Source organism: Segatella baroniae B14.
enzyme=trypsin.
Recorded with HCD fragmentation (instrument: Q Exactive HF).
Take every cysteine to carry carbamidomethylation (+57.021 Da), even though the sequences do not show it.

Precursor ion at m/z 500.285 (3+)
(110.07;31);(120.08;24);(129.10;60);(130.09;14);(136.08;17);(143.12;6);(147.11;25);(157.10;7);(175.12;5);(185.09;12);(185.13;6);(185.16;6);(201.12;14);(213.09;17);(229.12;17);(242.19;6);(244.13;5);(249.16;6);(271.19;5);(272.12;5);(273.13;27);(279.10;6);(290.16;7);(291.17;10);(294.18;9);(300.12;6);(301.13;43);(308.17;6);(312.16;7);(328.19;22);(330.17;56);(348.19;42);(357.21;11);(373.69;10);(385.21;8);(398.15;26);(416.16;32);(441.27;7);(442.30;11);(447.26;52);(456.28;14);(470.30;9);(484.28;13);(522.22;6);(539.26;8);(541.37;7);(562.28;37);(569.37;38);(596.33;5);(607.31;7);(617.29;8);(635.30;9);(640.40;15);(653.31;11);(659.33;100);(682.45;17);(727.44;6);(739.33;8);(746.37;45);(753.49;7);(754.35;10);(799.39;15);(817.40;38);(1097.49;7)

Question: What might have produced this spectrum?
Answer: LKDLVIASPDVGGSK 0.99

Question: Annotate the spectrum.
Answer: y1 147.11; y3 291.17; y4 348.19; y5 447.26; y6 562.28; y7 659.33; y7(2+) 330.17; y8 746.37; y8(2+) 373.69; y9 817.40; b2 242.19; b3 357.21; b4 470.30; b5 569.37; b6 682.45; b7 753.49; y1-18 129.10; y1-17 130.09; y6-17(2+) 273.13; y9-18 799.39; b12-17(2+) 596.33; a4 442.30; a5 541.37; internal VG 157.10; internal SP 185.09; internal IA 185.13; internal DL-28 201.12; internal PD 213.09; internal DL 229.12; internal KD 244.13; internal DVG 272.12; internal SPD 300.12; internal PDV 312.16; internal DLV 328.19; internal DLVI 441.27; internal KDLV 456.28

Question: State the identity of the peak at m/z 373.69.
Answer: The peak at m/z 373.69 is y8(2+): the last 8 residues (SPDVGGSK), charge 2+.

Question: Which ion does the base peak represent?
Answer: The signal at m/z 659.33 corresponds to y7, namely the last 7 residues (PDVGGSK), charge 1+.

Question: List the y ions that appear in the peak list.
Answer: y1, y3, y4, y5, y6, y7, y8 and y9.

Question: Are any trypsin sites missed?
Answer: It contains 1, located after K2.